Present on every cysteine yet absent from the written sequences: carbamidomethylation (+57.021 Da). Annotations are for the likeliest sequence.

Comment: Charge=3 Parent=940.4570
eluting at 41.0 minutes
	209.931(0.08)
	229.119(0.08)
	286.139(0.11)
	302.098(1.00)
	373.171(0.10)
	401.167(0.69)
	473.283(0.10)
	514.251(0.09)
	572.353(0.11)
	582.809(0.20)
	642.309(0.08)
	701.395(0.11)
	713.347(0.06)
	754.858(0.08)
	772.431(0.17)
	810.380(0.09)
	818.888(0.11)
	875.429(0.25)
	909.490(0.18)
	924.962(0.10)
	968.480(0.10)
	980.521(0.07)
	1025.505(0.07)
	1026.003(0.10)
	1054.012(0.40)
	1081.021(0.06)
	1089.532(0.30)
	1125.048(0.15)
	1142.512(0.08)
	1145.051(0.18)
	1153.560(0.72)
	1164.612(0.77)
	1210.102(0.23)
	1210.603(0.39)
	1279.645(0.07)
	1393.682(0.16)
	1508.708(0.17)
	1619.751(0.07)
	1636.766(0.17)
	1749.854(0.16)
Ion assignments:
mz,ion
302.10,b3
1164.61,y11
1153.56,y23++
401.17,b4
1054.01,y20++
1210.60,y24++ M+1
1089.53,y21++
875.43,y16++
1210.10,y24++
582.81,y11++
909.49,y8
1145.05,y23-NH3++
1636.77,y15
772.43,y7
1508.71,y14
1393.68,y13
1749.85,y16
1125.05,y22++
701.40,y6
572.35,y5
818.89,y15++
286.14,internal GEV
924.96,y17++
968.48,y18++
373.17,a4
473.28,y4
1026.00,y19++ M+1
810.38,y15-NH3++
514.25,b5
642.31,b7
229.12,internal EV
754.86,y14++
1619.75,y15-NH3
1025.51,y19++
1279.65,y12
980.52,y9
1081.02,y21-NH3++
713.35,b8
Putative peptide: DGEVIGAAGNSVIQDNDPSAHAEVNAIR, 0.99
Modified residues: none; Formula: C116H187N37O45; Monoisotopic mass: 2818.3482 Da; Error: +0.4 ppm; Intensity explained: 98%; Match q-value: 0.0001; Species: Synechocystis sp.; Measured neutral mass: 2818.349 Da; Order taken from the database: D1-E3, P18-S19, N25-R28

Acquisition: Sample origin: Synechocystis sp. PCC 6803 substr. GT-I. Sample details: strain: PCC 6803 substrain GT-I; material: cells; medium: BG-11; setting: turbidostat photobioreactor, artificial day-night light regime, 7% CO2. Digestion: trypsin. Fragmentation: HCD; instrument: Q Exactive HF.